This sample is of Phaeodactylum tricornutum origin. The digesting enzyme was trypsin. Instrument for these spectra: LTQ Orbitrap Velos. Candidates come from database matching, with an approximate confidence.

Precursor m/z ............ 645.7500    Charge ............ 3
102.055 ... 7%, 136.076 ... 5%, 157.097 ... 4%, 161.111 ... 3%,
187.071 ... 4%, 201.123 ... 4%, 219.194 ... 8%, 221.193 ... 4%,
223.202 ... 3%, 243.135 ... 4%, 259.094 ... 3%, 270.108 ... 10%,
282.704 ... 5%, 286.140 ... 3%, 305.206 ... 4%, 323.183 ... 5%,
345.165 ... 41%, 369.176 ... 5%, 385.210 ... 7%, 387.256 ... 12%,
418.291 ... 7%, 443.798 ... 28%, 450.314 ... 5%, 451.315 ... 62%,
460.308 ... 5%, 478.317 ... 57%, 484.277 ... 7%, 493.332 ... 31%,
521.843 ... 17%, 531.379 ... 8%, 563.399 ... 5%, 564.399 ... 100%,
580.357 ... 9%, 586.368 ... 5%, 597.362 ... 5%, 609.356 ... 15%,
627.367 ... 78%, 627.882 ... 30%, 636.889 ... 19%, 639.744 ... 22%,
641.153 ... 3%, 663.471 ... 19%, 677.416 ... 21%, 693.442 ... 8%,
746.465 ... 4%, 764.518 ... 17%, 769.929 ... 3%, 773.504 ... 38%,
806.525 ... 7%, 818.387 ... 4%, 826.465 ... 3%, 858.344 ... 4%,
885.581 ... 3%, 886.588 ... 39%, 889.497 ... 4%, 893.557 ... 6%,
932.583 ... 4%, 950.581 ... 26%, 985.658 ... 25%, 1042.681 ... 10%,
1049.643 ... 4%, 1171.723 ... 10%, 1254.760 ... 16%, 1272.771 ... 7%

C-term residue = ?
K, that is, lysine.

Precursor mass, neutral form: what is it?
First m/z − 1.00728, then × 3: 1934.228 Da.

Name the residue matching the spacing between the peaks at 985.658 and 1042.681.
Gap of 57.023 observed, consistent with residue mass 57.021 for glycine (G).

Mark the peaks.
451.315 = y1, 564.399 = y2, 282.704 = y2^2, 663.471 = y3, 764.518 = y4, 893.557 = y5, 950.581 = y6, 1049.643 = y7, 418.291 = b1, 531.379 = b2, 773.504 = b4, 886.588 = b5, 985.658 = b6, 1042.681 = b7, 1171.723 = b8, 1272.771 = b9, 932.583 = y6-H2O, 1254.760 = b9-H2O, 639.744 = precursor-H2O^3, 157.097 = VG internal, 187.071 = GE internal, 201.123 = TV internal, 243.135 = LE internal, 286.140 = VGE internal, 102.055 = imm E

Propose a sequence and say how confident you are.
[iTRAQ8plex]-LLLELVGETVIK[iTRAQ8plex] [99%]

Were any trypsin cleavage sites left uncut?
No missed cleavages.